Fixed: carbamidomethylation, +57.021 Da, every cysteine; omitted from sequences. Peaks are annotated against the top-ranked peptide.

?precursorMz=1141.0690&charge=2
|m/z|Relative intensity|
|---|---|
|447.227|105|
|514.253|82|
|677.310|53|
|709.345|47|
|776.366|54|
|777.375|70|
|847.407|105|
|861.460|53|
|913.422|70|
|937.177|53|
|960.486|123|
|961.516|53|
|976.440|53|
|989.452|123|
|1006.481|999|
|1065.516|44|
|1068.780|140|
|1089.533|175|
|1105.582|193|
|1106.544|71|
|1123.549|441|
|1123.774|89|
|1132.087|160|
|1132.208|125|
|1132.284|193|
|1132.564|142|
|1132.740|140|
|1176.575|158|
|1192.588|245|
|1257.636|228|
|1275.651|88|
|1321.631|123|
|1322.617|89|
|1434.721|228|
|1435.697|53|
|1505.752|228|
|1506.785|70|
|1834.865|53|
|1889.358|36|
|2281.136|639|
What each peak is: y4 = 447.227, b5 = 514.253, b6 = 677.310, y13-NH3^2 = 709.345, b7 = 776.366, b8 = 847.407, b9 = 960.486, y9-NH3 = 989.452, y9 = 1006.481, b10 = 1089.533, y10 = 1105.582, p-H2O^2 = 1132.087, p-NH3^2 = 1132.564, b11 = 1176.575, y11 = 1192.588, b12-H2O = 1257.636, b12 = 1275.651, y12 = 1321.631, y13 = 1434.721, y14 = 1505.752, b17 = 1834.865
Proposed peptides:
1) DDLAVYVALESVPAEYVNASR 90%
PTMs: none
Matched intensity: 60%
Bonds covered: 9 of 20
Observed mass: 2280.123 Da
Order not shown by the fragments: D1-V5, P13-V17, N18-R21

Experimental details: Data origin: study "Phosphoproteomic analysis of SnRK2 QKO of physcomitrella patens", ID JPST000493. Sample details: organism: Physcomitrella patens. Enzyme used for proteolysis: trypsin. Mass spectrometer used: TripleTOF 5600.